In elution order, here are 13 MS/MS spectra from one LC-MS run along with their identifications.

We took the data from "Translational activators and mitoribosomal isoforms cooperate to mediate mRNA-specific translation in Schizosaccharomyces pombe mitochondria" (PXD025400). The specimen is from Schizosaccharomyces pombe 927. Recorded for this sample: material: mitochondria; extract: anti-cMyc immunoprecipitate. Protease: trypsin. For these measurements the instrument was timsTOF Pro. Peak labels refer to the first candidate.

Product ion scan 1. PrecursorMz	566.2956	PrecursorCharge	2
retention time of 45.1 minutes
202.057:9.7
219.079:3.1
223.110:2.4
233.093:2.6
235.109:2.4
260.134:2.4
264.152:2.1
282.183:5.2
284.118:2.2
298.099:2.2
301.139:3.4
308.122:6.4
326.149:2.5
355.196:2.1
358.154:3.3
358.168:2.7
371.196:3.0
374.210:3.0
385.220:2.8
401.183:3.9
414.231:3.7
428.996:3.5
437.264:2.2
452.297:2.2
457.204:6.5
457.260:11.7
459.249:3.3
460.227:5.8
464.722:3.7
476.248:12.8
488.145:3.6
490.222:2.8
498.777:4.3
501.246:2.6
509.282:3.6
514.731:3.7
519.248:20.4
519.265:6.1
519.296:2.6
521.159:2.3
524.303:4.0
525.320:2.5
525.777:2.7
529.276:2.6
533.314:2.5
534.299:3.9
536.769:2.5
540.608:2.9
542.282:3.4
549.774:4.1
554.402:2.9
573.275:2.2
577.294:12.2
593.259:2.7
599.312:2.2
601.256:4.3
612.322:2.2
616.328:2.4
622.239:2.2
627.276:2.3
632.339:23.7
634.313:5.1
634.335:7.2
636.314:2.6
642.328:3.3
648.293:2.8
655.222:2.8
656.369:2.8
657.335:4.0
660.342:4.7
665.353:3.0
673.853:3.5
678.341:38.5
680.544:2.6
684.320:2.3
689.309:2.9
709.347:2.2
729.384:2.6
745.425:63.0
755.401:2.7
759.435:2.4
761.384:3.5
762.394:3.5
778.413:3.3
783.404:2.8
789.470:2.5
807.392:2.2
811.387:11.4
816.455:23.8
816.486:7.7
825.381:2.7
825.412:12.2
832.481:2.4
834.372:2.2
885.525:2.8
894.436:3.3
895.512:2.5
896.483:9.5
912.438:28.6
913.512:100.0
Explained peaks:
y8 913.512
y6 745.425
y7 816.455
y5 632.339
y4 519.248
y8^2+ 457.260
y8-NH3 896.483
int(PAL) 282.183
p-CH4SO^2+ 534.299
b2 219.079
int(LEQ) 371.196
y4-H2O 501.246
y8-H2O 895.512
Best candidate: AM(ox)PALLEQSR - very strong, 99%
Calculated mass: 1130.5754 Da
Bond coverage: 5 of 9
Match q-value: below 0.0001
Protein match: Glucan 1,3-beta-glucosidase 3 (exg3, O74799)
Protein positions: 364-373
Protein's organism: Schizosaccharomyces pombe
Observed mass: 1130.577 Da

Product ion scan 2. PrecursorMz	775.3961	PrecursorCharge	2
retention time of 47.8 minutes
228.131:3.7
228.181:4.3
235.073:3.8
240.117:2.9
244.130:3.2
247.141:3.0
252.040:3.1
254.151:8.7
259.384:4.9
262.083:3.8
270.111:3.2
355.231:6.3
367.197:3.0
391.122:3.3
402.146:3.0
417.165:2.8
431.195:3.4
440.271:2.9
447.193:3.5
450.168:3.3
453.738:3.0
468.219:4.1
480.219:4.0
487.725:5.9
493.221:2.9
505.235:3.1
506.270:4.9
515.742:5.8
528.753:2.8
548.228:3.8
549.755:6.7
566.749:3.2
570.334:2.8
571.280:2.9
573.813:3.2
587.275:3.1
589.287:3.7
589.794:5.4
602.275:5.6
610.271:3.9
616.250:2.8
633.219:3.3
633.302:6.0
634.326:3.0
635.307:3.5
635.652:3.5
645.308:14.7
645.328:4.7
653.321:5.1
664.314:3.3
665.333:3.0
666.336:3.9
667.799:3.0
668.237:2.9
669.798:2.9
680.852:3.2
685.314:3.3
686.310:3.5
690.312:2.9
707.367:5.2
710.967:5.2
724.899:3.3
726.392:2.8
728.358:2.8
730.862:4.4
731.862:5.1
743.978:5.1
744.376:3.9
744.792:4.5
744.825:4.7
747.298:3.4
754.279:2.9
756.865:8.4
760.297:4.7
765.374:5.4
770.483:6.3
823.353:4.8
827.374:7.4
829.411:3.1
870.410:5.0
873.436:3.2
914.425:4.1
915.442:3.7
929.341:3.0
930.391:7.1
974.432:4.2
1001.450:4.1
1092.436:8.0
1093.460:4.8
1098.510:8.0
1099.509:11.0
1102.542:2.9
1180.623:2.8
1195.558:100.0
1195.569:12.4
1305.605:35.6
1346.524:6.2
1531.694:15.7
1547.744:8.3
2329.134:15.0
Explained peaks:
y13 1195.558
y14-H2O 1305.605
y12 1098.510
y9 827.374
y12^2+ 549.755
b3 355.231
y10 914.425
y11 1001.450
y7-H2O 589.287
y8 664.314
Best candidate: IIQPPSSYGTGSSAGK - strong, 90%
Calculated mass: 1548.7784 Da
Bond coverage: 6 of 15
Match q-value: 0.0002
Protein match: Probable Rho-GTPase-activating protein 7 (rga7, O94466)
Protein positions: 333-348
Protein's organism: Schizosaccharomyces pombe
Observed mass: 1548.778 Da

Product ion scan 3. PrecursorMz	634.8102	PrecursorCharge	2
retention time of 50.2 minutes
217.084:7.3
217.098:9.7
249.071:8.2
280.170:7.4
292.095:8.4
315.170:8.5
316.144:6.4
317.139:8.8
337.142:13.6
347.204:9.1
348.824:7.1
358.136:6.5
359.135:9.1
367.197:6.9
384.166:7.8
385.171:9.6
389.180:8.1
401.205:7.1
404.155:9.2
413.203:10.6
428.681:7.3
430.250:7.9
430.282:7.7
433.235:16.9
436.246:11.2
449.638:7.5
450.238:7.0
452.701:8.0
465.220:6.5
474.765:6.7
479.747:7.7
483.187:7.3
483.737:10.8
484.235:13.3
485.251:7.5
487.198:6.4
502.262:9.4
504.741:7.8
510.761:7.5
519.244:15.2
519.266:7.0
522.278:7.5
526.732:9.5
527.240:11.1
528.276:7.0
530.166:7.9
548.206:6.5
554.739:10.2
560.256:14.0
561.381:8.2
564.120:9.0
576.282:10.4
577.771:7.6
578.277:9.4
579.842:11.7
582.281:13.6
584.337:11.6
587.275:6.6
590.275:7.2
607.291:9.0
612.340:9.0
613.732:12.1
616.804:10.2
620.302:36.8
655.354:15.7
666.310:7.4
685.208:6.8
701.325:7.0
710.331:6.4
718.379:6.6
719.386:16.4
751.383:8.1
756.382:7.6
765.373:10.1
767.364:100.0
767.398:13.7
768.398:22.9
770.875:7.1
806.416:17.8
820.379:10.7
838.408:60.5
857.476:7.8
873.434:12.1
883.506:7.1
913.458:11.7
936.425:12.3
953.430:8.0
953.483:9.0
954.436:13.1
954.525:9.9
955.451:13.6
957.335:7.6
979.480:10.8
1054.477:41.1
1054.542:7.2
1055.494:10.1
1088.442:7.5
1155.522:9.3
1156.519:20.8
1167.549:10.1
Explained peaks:
y7 767.364
y8 838.408
y10 1054.477
y6 620.302
y5 519.244
b5-H2O 484.235
y8-H2O 820.379
b4-H2O 413.203
y11^2+ 578.277
y11 1155.522
y9 953.430
Best candidate: ITTDAFTSAGER - very strong, 99%
Calculated mass: 1267.6044 Da
Bond coverage: 7 of 11
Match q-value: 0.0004
Protein match: Probable proteasome subunit beta type-6 (pam1, Q9UQY2)
Protein positions: 186-197
Protein's organism: Schizosaccharomyces pombe
Observed mass: 1267.606 Da

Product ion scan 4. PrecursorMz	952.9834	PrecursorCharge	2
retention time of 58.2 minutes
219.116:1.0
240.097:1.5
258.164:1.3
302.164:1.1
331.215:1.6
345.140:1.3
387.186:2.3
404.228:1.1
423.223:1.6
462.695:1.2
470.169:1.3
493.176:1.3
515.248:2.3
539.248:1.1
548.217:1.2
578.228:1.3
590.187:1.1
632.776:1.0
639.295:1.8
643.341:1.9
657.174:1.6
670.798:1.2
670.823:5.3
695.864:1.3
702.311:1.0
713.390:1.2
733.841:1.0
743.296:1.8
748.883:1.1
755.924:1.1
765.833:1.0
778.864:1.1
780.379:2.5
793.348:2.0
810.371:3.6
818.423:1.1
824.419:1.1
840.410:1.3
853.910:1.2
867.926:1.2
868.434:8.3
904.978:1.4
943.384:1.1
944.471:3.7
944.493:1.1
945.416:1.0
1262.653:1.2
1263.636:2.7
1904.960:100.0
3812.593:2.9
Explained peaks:
p 1904.960
p-NH3^2+ 944.471
y7 810.371
b5 515.248
b4 387.186
y7-NH3 793.348
b6 643.341
y5 639.295
y3 423.223
y12^2+ 695.864
y15^2+ 867.926
y14^2+ 824.419
Best candidate: AVSEQKPELLGNTDFEK - strong, 90%
Calculated mass: 1903.9527 Da
Bond coverage: 8 of 16
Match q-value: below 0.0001
Protein match: tRNA-aminoacylation cofactor arc1 (SPAC30C2.04, Q9P6K7)
Protein positions: 89-105
Protein's organism: Schizosaccharomyces pombe
Observed mass: 1903.952 Da

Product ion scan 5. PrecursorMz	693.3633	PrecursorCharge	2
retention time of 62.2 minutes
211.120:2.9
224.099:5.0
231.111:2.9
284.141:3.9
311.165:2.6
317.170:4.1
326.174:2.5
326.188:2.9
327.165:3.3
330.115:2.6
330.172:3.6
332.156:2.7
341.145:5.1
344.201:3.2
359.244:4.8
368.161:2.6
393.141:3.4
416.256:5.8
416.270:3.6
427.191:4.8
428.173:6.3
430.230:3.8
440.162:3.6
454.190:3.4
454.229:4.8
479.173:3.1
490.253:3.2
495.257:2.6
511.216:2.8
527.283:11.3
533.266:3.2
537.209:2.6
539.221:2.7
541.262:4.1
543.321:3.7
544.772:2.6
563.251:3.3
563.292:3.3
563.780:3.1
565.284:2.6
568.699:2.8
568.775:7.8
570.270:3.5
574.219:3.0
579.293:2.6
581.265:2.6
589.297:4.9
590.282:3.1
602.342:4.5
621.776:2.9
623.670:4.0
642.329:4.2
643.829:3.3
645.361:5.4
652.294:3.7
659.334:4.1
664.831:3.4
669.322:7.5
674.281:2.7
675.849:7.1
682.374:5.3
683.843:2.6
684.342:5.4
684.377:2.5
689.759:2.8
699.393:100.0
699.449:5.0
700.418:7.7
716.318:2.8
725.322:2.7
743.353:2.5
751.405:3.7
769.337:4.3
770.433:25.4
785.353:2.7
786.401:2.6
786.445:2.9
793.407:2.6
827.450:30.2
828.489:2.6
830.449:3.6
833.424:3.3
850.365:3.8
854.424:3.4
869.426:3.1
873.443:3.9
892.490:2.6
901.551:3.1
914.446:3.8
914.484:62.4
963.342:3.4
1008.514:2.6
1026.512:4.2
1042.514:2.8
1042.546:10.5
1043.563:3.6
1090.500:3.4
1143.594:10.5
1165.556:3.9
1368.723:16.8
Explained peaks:
y6 699.393
y9 914.484
y8 827.450
y7 770.433
y11 1143.594
y10 1042.546
b7-H2O 669.322
y4 416.256
y6-NH3 682.374
b4-H2O 454.229
y3 359.244
y5 602.342
b5-H2O 541.262
int(PW) 284.141
y11-H2O^2+ 563.292
y11-NH3^2+ 563.780
b3-H2O 326.174
Best candidate: LETQSGAPWGLAR - very strong, 99%
Calculated mass: 1384.7099 Da
Bond coverage: 9 of 12
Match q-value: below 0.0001
Protein match: Sexual differentiation process putative subtilase-type proteinase isp6 (isp6, P40903)
Protein positions: 179-191
Protein's organism: Schizosaccharomyces pombe
Observed mass: 1384.712 Da

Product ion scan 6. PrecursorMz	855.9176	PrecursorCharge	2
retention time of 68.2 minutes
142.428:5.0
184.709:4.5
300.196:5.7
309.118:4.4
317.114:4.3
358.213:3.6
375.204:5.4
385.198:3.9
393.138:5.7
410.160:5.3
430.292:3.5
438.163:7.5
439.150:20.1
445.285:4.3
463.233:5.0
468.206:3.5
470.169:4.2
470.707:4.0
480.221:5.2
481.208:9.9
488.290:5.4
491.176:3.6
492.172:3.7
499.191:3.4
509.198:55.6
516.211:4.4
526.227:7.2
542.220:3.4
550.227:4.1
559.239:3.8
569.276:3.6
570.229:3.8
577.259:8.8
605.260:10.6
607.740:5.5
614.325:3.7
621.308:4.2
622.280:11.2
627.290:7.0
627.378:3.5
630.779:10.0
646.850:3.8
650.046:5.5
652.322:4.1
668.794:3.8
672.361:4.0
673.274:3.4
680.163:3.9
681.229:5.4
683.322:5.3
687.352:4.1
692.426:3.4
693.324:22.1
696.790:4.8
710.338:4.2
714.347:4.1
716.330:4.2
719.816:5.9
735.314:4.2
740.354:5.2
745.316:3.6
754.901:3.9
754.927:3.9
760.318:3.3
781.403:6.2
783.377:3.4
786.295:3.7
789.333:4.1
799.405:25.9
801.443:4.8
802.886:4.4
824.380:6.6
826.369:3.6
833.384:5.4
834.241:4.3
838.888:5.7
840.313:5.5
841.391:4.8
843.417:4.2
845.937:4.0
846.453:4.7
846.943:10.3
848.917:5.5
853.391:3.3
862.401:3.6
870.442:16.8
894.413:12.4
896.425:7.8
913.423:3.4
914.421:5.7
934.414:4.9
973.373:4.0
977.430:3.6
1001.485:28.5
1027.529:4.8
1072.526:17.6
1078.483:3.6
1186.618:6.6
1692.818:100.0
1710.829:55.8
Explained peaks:
p 1710.829
b5-NH3 509.198
y9 1001.485
y7 799.405
b7-NH3 693.324
y10 1072.526
y8 870.442
b9-H2O 894.413
b6-NH3 622.280
b4-NH3 438.163
b5 526.227
y7-H2O 781.403
b8 841.391
b6-H2O 621.308
b7 710.338
y3 358.213
y15-NH3^2+ 783.377
Best candidate: QPDNAIAMAPWTGNPK - strong, 90%
Calculated mass: 1709.8195 Da
Bond coverage: 6 of 15
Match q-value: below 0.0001
Protein match: Mitochondrial import inner membrane translocase subunit tim50 (tim50, O13636)
Protein positions: 287-302
Protein's organism: Schizosaccharomyces pombe
Observed mass: 1709.821 Da

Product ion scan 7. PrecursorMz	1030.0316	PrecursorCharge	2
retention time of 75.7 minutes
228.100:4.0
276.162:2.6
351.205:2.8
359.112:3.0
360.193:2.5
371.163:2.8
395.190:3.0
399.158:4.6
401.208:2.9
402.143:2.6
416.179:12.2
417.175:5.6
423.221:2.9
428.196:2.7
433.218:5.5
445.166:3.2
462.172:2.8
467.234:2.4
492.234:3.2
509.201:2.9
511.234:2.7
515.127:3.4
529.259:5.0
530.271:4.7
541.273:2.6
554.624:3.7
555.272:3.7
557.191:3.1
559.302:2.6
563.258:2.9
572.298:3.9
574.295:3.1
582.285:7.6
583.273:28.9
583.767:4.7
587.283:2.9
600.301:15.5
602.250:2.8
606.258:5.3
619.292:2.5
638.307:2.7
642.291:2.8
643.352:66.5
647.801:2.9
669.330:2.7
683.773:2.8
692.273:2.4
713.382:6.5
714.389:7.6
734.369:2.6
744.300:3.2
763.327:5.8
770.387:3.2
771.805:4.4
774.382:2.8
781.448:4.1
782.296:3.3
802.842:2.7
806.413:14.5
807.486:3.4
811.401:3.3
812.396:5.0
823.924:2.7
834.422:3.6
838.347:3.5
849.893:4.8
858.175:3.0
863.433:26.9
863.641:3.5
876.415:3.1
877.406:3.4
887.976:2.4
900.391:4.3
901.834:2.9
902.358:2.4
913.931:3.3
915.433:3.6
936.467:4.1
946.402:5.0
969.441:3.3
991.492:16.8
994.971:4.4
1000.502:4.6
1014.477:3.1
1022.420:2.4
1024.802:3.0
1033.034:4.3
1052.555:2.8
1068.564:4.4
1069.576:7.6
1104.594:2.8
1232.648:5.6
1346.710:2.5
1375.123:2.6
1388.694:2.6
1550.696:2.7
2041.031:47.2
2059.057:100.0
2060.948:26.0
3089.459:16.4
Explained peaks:
p 2059.057
y6 643.352
b6-NH3 583.273
y8 863.433
y9 991.492
b6 600.301
y7 806.413
b4 416.179
b6-H2O 582.285
b7 713.382
y11 1232.648
y4 433.218
b5 529.259
b4-NH3 399.158
b10 1068.564
y10 1104.594
Best candidate: QSAEIAINQLQGYPLGNSR - very strong, 99%
Calculated mass: 2058.0494 Da
Bond coverage: 11 of 18
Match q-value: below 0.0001
Protein match: Uncharacterized RNA-binding protein C23E6.01c (SPBC23E6.01c, O60176)
Protein positions: 349-367
Protein's organism: Schizosaccharomyces pombe
Observed mass: 2058.049 Da

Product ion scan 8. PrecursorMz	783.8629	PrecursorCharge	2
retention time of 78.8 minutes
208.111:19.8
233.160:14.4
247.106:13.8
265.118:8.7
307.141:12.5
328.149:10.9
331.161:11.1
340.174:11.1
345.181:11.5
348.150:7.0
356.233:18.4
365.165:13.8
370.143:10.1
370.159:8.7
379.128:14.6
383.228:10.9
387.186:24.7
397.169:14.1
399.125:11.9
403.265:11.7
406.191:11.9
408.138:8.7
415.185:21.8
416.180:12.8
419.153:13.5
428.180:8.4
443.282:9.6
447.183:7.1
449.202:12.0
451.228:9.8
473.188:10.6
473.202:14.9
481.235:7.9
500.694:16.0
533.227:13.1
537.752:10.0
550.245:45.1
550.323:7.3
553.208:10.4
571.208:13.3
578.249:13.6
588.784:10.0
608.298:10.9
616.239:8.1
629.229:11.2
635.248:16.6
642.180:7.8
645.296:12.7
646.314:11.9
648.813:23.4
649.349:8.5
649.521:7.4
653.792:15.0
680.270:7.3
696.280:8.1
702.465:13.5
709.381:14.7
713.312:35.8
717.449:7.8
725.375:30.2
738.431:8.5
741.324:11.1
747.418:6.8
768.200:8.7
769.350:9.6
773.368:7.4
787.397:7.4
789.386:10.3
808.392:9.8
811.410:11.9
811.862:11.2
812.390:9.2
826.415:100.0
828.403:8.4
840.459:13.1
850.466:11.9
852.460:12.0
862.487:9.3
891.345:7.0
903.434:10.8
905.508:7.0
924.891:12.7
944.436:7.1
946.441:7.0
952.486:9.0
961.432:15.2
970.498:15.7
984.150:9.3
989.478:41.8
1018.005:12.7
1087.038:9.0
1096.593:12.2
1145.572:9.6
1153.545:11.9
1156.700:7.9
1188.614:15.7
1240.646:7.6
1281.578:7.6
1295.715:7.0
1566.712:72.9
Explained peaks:
y7 826.415
p 1566.712
y8 989.478
y6 725.375
a4 387.186
b4 415.185
b4-H2O 397.169
b5 578.249
y2 307.141
y7-H2O 808.392
y10 1281.578
Best candidate: LGDEYYTFLTGC(cam)K - very strong, 99%
Calculated mass: 1565.7072 Da
Bond coverage: 6 of 12
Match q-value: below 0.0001
Protein match: T-complex protein 1 subunit gamma (cct3, O74341)
Protein positions: 353-365
Protein's organism: Schizosaccharomyces pombe
Observed mass: 1565.711 Da

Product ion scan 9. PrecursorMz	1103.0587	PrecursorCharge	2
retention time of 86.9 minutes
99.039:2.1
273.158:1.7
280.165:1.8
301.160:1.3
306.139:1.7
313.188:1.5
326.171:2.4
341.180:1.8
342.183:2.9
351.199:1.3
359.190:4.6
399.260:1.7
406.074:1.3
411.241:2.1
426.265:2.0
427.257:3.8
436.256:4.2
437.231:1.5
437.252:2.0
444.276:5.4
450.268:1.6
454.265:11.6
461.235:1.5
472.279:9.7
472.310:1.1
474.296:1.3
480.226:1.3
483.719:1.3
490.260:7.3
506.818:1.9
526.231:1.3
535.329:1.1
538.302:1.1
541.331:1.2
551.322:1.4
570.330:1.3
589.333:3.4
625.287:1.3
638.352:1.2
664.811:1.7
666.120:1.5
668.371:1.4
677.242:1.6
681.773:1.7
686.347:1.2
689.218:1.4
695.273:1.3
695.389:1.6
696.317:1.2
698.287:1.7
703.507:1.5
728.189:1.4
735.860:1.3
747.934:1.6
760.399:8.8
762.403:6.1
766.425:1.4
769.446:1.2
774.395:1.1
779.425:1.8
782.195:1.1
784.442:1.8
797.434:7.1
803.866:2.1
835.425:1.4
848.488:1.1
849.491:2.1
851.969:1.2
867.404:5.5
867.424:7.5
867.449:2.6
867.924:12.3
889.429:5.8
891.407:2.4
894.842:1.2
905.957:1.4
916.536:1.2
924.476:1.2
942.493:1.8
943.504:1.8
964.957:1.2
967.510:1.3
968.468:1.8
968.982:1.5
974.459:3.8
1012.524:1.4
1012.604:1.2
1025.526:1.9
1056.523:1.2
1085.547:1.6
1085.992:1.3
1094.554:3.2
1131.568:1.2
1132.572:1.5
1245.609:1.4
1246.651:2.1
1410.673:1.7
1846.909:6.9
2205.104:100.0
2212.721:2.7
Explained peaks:
p 2205.104
y15^2+ 13C 867.924
b5-H2O 454.265
b5 472.279
y7 760.399
y15^2+ 867.424
y4 490.260
b8 797.434
y16 1846.909
y8 889.429
b4 359.190
y5 589.333
p-NH3^2+ 1094.554
int(PVE) 326.171
b9-H2O 942.493
b9-H2O 13C 943.504
b4-H2O 341.180
b8-H2O 779.425
y10 13C 1132.572
y11 1245.609
b6-H2O 551.322
y6-NH3 686.347
y12-NH3^2+ 696.317
a8 769.446
b10-H2O 1056.523
y10 1131.568
Best candidate: GTLSLPVEYNELEGNVSIDR - strong, 90%
Calculated mass: 2204.0961 Da
Bond coverage: 9 of 19
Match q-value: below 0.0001
Protein match: Putative lysine N-acyltransferase C17G9.06c (SPBC17G9.06c, Q9UUE3)
Protein positions: 88-107
Protein's organism: Schizosaccharomyces pombe
Observed mass: 2204.103 Da

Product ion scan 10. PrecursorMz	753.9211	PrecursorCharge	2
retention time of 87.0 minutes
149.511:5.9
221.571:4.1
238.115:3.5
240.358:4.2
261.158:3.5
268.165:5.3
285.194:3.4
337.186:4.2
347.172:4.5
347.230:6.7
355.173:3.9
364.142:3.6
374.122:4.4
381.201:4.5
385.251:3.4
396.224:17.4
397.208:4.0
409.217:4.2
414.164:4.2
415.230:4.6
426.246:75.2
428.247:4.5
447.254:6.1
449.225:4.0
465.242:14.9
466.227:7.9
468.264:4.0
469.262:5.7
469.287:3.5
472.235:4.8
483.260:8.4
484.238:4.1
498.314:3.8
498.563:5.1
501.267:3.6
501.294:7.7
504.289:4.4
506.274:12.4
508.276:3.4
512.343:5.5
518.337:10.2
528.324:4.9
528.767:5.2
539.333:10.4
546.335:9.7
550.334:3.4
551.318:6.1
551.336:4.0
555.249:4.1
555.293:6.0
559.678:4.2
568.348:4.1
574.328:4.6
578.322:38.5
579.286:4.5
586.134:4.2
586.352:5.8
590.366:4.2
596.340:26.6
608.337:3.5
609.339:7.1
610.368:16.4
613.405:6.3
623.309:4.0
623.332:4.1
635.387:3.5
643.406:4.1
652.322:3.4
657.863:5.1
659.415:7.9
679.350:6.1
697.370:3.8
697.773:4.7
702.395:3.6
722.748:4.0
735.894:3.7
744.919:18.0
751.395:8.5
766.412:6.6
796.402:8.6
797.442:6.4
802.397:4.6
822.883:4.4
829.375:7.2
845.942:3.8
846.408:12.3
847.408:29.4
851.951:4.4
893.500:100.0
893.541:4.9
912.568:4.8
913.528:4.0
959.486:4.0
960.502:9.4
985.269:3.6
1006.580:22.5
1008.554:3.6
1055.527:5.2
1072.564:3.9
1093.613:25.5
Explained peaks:
y8 893.500
y4 426.246
b6-H2O 596.340
y10 1093.613
y9 1006.580
p-H2O^2+ 744.919
b4-H2O 396.224
y6 610.368
y5 539.333
b5-H2O 483.260
y8^2+ 447.254
y4-NH3 409.217
b5-NH3 484.238
int(LPWA) 468.264
b4-NH3 397.208
b5 501.267
Best candidate: QATISLPWAIPPGR - strong, 90%
Calculated mass: 1505.8354 Da
Bond coverage: 6 of 13
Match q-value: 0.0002
Protein match: Phosphatidylglycerol/phosphatidylinositol transfer protein (npc2, Q9C0X9)
Protein positions: 139-152
Protein's organism: Schizosaccharomyces pombe
Observed mass: 1505.828 Da

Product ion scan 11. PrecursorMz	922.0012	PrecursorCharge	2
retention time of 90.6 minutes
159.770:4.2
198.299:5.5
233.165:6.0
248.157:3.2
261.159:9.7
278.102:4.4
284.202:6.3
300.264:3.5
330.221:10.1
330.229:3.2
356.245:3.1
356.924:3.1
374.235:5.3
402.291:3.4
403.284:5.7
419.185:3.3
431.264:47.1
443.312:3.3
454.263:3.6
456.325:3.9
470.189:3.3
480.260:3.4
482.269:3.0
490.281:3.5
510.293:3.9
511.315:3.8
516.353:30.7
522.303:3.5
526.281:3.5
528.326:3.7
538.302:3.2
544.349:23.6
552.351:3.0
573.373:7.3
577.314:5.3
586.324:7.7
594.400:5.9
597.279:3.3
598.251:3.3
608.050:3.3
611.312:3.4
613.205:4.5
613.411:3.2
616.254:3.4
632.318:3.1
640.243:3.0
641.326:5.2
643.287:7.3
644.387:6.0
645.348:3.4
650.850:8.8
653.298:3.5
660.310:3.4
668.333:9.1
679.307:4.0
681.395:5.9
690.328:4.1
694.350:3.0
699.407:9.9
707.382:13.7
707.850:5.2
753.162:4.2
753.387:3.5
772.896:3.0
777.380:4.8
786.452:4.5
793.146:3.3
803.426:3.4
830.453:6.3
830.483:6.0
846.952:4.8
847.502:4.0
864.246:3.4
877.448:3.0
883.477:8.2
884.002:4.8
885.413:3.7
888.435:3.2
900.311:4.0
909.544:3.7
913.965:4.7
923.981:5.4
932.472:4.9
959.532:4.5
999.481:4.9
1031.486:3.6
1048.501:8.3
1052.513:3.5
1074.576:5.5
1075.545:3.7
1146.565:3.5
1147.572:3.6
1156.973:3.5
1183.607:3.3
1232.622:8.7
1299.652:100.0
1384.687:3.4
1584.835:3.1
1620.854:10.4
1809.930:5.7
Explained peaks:
y11 1299.652
b4 431.264
a5 516.353
b5 544.349
b2 261.159
y5 573.373
a2 233.165
y7 830.483
y11-H2O^2+ 641.326
y8^2+ 480.260
int(PENE) 470.189
Best candidate: FILGLPENEQELATIR - strong, 90%
Calculated mass: 1841.9887 Da
Bond coverage: 6 of 15
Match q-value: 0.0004
Protein match: Beta-1,3-galactosyltransferase pvg3 (pvg3, Q9USX0)
Protein positions: 104-119
Protein's organism: Schizosaccharomyces pombe
Observed mass: 1841.988 Da
Probably mixed in: TSVIANLVDEDTGELIR (2+, m/z 922.99): b7 699.407, y7 803.426, y8 932.472, y10 1146.565

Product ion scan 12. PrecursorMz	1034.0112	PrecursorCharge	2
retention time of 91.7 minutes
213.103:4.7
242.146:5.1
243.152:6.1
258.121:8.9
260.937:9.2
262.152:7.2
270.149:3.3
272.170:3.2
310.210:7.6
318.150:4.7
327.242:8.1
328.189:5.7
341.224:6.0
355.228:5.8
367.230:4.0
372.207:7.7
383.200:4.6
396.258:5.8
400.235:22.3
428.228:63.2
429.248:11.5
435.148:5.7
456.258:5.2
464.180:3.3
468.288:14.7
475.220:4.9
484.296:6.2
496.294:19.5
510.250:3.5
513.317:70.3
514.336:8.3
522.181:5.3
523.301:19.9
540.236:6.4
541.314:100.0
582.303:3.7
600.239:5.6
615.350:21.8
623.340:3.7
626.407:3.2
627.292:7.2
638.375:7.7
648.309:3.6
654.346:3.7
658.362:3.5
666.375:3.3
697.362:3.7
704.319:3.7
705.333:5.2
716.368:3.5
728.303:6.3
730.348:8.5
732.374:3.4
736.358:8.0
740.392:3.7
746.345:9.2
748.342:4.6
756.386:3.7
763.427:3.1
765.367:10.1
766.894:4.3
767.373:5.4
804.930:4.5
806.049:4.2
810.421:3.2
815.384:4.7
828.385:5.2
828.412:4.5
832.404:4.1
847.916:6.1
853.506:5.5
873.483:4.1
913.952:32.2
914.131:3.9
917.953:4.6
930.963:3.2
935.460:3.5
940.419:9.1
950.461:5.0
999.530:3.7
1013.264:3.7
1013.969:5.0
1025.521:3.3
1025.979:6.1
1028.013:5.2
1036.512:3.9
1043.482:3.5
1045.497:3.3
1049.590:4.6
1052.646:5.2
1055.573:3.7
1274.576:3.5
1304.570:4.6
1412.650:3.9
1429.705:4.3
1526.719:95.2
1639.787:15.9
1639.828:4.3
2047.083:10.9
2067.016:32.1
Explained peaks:
b5 541.314
y14 1526.719
a5 513.317
b4 428.228
p 2067.016
a4 400.235
b5-H2O 523.301
y15 1639.787
y6 736.358
b6 638.375
y11-H2O^2+ 627.292
b3 242.146
y13-NH3 1412.650
y9 1043.482
int(SDNF) 464.180
Best candidate: GLAWIPGTDLGYSDNFVNK - strong, 90%
Calculated mass: 2066.0109 Da
Bond coverage: 6 of 18
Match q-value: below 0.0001
Protein match: Alkali-sensitive linkage protein 1 (asl1, Q09788)
Protein positions: 298-316
Protein's organism: Schizosaccharomyces pombe
Observed mass: 2066.008 Da

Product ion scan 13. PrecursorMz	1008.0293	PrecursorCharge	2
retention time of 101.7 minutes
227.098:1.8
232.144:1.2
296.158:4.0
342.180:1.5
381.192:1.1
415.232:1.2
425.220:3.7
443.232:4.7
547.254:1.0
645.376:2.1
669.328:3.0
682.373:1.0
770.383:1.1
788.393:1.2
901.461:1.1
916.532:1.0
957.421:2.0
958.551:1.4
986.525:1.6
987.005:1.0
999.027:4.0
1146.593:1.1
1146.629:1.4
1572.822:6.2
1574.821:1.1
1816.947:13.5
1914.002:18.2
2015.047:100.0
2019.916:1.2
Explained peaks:
y17 1914.002
y16 1816.947
y14 1572.822
b4 443.232
p-H2O^2+ 999.027
b3 296.158
b4-H2O 425.220
b6 669.328
y5 645.376
y10 1146.629
y8 916.532
Best candidate: TPPFPESITEGTLAQWLK - strong, 90%
Calculated mass: 2014.0411 Da
Bond coverage: 8 of 17
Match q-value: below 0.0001
Protein match: Probable dihydrolipoyllysine-residue succinyltransferase component of 2-oxoglutarate dehydrogenase complex, mitochondrial (kgd2, O94681)
Protein positions: 47-64
Protein's organism: Schizosaccharomyces pombe
Observed mass: 2014.044 Da